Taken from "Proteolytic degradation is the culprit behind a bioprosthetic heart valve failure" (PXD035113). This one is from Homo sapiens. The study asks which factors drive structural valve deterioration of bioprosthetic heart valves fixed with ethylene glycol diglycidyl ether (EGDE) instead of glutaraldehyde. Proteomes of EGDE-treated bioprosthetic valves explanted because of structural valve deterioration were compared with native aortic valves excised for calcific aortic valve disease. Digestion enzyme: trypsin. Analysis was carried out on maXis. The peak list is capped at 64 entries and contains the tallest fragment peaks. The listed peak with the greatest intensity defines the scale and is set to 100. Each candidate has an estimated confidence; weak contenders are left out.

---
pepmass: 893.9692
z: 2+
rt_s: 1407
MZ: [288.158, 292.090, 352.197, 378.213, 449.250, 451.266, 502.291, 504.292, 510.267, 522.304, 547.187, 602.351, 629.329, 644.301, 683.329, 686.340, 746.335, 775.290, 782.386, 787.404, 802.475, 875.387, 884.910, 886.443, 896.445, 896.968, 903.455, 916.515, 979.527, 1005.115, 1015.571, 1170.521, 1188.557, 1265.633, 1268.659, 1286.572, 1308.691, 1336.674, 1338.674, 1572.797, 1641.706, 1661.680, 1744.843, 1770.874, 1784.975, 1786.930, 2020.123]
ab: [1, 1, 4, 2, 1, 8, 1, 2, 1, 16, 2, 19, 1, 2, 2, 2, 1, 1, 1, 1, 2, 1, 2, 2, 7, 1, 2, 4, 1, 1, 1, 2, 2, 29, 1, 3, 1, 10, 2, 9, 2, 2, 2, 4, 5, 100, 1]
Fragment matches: internal VST = 288.158; b(3) = 352.197; b(4) = 451.266; b(5)-H2O = 504.292; y(4) = 510.267; b(5) = 522.304; b(8)-NH3 = 787.404; y(12) = 1265.633; y(13) = 1336.674; y(15) = 1572.797; precursor = 1786.930
Possible sequences:
* TLHVAPQGTAMAVSTFR: probable, 90%
Modifications: none
Elemental formula: C78H127N23O23S
Calculated mass: 1785.9196 Da
Intensity explained: 67%
Source protein: Complement component C8 gamma chain (C8G, P07360)
Organism: Homo sapiens
Measured neutral mass: 1785.924 Da
Termini: one end was not made by the enzyme
Stretches of unproven order: T1-L2, P6-V13, S14-R17